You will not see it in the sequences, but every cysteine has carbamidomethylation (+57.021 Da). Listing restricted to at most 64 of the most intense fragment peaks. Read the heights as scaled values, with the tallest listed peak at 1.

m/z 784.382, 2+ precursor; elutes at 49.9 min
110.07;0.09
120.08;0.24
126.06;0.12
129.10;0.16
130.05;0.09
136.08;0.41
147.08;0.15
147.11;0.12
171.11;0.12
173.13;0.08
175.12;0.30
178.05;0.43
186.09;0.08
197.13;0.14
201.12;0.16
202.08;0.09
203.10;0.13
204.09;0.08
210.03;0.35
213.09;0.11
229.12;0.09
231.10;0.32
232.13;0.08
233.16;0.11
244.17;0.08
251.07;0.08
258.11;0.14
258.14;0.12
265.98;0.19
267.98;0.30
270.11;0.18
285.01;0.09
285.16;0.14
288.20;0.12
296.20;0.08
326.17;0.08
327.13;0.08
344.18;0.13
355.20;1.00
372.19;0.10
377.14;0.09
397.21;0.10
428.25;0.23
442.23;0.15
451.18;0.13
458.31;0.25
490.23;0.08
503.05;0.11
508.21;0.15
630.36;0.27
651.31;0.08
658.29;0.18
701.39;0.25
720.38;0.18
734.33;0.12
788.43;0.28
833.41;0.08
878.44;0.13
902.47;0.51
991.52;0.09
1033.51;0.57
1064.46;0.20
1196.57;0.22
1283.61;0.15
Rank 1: IGNSYMNSAGDAVIR (high, 99%)
Modified residues: none; Chemical formula: C65H106N20O23S; Theoretical neutral mass: 1566.7460 Da; Share of listed intensity explained: 32%; Bonds covered: 11 of 14; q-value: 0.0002; Source protein: NTR domain-containing protein (PLOB_00000669, A0ABN8N6Q1); Location: 921-935
Peaks accounted for:
110.07;0.09 (?)
120.08;0.24 (?)
126.06;0.12 (?)
129.10;0.16 (?)
130.05;0.09 (?)
136.08;0.41 (imm(Y))
147.08;0.15 (?)
147.11;0.12 (?)
171.11;0.12 (b2)
173.13;0.08 (?)
175.12;0.30 (y1)
178.05;0.43 (?)
186.09;0.08 (?)
197.13;0.14 (?)
201.12;0.16 (?)
202.08;0.09 (?)
203.10;0.13 (?)
204.09;0.08 (?)
210.03;0.35 (?)
213.09;0.11 (?)
229.12;0.09 (?)
231.10;0.32 (?)
232.13;0.08 (?)
233.16;0.11 (?)
244.17;0.08 (?)
251.07;0.08 (?)
258.11;0.14 (?)
258.14;0.12 (?)
265.98;0.19 (?)
267.98;0.30 (?)
270.11;0.18 (?)
285.01;0.09 (?)
285.16;0.14 (b3)
288.20;0.12 (y2)
296.20;0.08 (?)
326.17;0.08 (?)
327.13;0.08 (?)
344.18;0.13 (?)
355.20;1.00 (?)
372.19;0.10 (b4)
377.14;0.09 (?)
397.21;0.10 (?)
428.25;0.23 (?)
442.23;0.15 (?)
451.18;0.13 (?)
458.31;0.25 (y4)
490.23;0.08 (?)
503.05;0.11 (?)
508.21;0.15 (?)
630.36;0.27 (y6)
651.31;0.08 (?)
658.29;0.18 (?)
701.39;0.25 (y7)
720.38;0.18 (?)
734.33;0.12 (?)
788.43;0.28 (y8)
833.41;0.08 (?)
878.44;0.13 (?)
902.47;0.51 (y9)
991.52;0.09 (?)
1033.51;0.57 (y10)
1064.46;0.20 (?)
1196.57;0.22 (y11)
1283.61;0.15 (y12)

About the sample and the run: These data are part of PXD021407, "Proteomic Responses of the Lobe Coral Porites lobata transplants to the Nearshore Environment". The sample was obtained from Porites lobata. Sample conditions: material: coral fragment; extract: host S9 post-mitochondrial protein fraction, tryptic digest. The protease used was trypsin. Instrument: Q Exactive; fragmentation: HCD.